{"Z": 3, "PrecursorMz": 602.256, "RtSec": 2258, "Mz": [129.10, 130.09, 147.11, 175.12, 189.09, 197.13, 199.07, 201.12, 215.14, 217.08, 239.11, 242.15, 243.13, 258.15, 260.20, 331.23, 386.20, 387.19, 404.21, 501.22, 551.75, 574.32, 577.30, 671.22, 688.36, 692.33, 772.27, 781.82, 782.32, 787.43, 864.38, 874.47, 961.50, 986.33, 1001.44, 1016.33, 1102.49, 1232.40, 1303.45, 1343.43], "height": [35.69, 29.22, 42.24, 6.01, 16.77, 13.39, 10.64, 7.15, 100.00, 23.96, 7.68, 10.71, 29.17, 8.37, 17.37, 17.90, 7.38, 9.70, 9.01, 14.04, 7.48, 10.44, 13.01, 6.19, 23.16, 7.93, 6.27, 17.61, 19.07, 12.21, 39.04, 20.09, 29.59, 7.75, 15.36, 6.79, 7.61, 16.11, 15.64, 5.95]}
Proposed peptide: LESQ[Deamidated]EDTHGDDMDALK
Posterior probability: 0.90
Modifications: deamidation on Q4
Molecular formula: C72H113N19O33S
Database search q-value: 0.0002
Protein: Superoxide dismutase copper/zinc binding domain-containing protein (DPMN_117744, A0A9D4JL19)
Residues the ladder does not order: L1-E2, S3-D6, G9-D10, M12-D13
Labelled peaks: y1-H2O 129.10; y1-NH3 130.09; y1 147.11; int(ES-CO) 189.09; int(ES-H2O) 199.07; a2 215.14; int(ES) 217.08; int(TH) 239.11; b2 243.13; y2 260.20; y3 331.23; y9²⁺ 501.22; y10²⁺ 551.75; y5 577.30; y6 692.33; y14²⁺ 781.82; y14²⁺ isotope 782.32; y8 864.38; y9 1001.44; y10 1102.49

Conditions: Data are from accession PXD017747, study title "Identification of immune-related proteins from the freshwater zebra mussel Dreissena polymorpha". Taxonomy: Dreissena polymorpha. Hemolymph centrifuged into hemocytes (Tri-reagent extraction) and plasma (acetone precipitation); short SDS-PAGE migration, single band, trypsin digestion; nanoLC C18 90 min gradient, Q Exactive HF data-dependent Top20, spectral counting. Proteolysis: trypsin. Analysis was carried out on Q Exactive HF.